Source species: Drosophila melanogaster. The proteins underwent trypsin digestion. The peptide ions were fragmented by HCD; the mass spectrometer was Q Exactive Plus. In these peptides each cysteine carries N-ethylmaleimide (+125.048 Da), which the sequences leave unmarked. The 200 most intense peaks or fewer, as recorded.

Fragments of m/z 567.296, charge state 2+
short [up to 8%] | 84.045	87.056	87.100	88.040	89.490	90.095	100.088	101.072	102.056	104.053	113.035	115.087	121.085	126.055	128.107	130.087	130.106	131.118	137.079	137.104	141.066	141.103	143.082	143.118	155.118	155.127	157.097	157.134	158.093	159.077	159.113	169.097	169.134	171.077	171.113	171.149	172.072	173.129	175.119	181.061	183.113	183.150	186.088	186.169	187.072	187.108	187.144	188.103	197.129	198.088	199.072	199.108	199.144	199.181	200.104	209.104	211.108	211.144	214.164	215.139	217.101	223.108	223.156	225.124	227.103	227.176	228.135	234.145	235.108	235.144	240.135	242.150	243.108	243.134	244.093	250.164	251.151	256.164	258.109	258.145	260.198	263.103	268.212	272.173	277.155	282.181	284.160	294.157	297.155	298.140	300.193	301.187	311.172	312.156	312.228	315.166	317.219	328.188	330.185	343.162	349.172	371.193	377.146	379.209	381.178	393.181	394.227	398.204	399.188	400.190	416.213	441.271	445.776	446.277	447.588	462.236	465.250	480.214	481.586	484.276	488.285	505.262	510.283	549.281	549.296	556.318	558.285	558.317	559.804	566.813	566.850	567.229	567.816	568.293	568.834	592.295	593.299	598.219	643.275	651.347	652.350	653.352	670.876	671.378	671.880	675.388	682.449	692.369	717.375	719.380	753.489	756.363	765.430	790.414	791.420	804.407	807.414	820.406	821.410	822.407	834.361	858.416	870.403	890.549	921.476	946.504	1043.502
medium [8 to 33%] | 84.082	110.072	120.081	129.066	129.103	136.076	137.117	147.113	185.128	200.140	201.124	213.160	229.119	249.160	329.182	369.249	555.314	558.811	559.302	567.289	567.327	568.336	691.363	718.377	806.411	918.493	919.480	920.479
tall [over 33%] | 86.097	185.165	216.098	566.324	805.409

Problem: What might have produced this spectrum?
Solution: TNISYADIAR[+10.0083] [0.99]

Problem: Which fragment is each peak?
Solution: y1 185.128, y2 256.164, y3 369.249, y4 484.276, y5 555.314, y6 718.377, y7 805.409, y8 918.493, b2 216.098, b3 329.182, b4 416.213, b2-H2O 198.088, b2-NH3 199.072, b3-H2O 311.172, b3-NH3 312.156, b4-H2O 398.204, b4-NH3 399.188, a2 188.103, a3 301.187, p-H2O(2+) 558.285, AD-CO internal 159.077, IS-CO internal 173.129, IS-H2O internal 183.113, AD internal 187.072, NI-CO internal 200.140, IS internal 201.124, NI internal 228.135, DI internal 229.119, YA internal 235.108, NIS-H2O internal 297.155, NIS internal 315.166, ADIA internal 371.193, imm. L/I 86.097, imm. N 87.056, imm. D 88.040, imm. Y 136.076, imm. L/I M+1 87.100, imm. Y M+1 137.079, b2 M+1 217.101, b3 M+1 330.185, b4-NH3 M+1 400.190, y5 M+1 556.318, y6 M+1 719.380, y7 M+1 806.411, y7 M+2 807.414